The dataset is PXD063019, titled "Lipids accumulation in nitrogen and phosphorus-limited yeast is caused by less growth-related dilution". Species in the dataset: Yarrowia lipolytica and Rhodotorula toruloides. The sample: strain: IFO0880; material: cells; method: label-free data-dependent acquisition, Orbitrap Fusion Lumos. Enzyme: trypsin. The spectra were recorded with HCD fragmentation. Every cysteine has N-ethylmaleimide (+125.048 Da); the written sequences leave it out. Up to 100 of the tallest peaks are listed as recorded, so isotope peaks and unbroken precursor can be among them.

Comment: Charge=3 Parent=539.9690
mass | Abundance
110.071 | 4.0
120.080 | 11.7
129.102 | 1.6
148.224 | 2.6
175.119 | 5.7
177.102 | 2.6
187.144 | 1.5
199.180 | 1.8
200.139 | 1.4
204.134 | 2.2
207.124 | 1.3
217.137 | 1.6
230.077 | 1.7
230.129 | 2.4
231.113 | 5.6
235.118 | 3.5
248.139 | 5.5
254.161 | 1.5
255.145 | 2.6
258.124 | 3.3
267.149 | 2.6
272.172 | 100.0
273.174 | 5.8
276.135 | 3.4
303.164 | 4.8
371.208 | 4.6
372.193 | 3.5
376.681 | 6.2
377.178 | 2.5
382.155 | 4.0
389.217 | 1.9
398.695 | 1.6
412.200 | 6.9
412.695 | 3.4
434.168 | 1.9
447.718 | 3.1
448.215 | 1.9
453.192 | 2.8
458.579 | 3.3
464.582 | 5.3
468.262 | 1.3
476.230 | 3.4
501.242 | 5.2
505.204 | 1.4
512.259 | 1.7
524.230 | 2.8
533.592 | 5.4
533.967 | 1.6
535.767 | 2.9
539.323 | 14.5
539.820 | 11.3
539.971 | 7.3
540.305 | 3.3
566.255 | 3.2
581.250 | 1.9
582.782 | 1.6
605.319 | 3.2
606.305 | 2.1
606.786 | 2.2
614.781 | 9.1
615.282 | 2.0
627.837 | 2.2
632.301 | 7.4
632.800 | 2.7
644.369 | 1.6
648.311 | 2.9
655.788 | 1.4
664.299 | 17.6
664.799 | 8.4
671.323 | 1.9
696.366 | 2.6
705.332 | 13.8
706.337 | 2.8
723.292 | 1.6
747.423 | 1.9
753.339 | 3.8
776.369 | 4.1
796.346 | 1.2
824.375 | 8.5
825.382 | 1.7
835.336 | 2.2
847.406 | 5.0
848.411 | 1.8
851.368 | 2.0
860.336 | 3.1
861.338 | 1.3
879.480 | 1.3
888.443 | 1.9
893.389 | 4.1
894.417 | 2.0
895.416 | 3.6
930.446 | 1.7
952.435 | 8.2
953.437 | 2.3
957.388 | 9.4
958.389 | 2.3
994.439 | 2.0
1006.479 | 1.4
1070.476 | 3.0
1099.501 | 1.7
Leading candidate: LLHEALGHTITVEGK - fairly high, 90%
PTMs: none | Calculated monoisotopic mass: 1616.8886 Da | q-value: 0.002 | From protein: Small nuclear ribonucleoprotein Sm D3 (FGENESH: predicted gene_3.147, A0A0K3CBD0) | Position in protein: 10-24 | Protein's organism: Rhodotorula toruloides | Precursor neutral mass: 1616.885 Da | Residues whose order the peaks leave open: E4-H8, T9-I10, T11-E13, G14-K15
Ion assignments: Imm-H at 110.071; y1-H2O at 129.102; a2 at 199.180; y2 at 204.134; y5^2+ at 267.149; y13^3+ at 464.582; precursor-H2O^3+ at 533.967; precursor^3+ at 539.971; precursor^3+ M+1 at 540.305; y12^2+ at 627.837; y13^2+ at 696.366; y7 at 747.423
Looks chimeric with: QFLPHM[Oxidation]AAGFNDPR/3 at m/z 539.59, with y1 at 175.119; y2 at 272.172; b2 at 276.135; b3 at 389.217; y4 at 501.242; y5 at 648.311; y6 at 705.332; y7 at 776.369; y8 at 847.406; y9 at 994.439